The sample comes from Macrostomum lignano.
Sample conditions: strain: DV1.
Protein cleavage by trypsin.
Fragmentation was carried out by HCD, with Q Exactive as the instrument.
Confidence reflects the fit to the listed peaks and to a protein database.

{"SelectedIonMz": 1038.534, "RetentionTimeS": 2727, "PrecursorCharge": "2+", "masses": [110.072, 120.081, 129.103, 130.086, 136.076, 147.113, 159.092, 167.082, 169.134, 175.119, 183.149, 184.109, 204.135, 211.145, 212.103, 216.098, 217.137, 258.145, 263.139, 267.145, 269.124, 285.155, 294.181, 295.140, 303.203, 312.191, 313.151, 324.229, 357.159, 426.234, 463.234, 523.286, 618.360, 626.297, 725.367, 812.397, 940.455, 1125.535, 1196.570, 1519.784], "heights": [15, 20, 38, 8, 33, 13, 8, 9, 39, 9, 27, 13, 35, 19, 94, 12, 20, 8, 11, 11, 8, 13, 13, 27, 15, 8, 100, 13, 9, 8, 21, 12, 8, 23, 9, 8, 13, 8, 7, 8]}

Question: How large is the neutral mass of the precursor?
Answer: 2075.053 Da, which is the difference m/z − 1.00728 multiplied by 2.

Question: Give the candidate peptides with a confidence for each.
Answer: LMPNTPILANAGASVYC(cam)VGK
Match probability: 99%

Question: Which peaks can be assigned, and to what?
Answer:
147.113	y1 +K
204.135	y2 +G
303.203	y3 +V
463.234	y4 +C(cam)
626.297	y5 +Y
725.367	y6 +V
812.397	y7 +S
940.455	y9 +GA
1125.535	y11 +NA
1196.570	y12 +A
1519.784	y15 +PIL
129.103	y1-H2O
130.086	y1-NH3
217.137	a2
216.098	internal GAS
258.145	internal ASV
294.181	internal TPI-H2O
295.140	internal PNT-H2O
312.191	internal TPI
313.151	internal PNT
324.229	internal PIL
426.234	internal NTPI
523.286	internal PNTPI
136.076	Y immonium

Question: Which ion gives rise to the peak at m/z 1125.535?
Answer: m/z: 1125.535 | Ion: y11 | Description: the last 11 residues (NAGASVYCVGK), charge 1+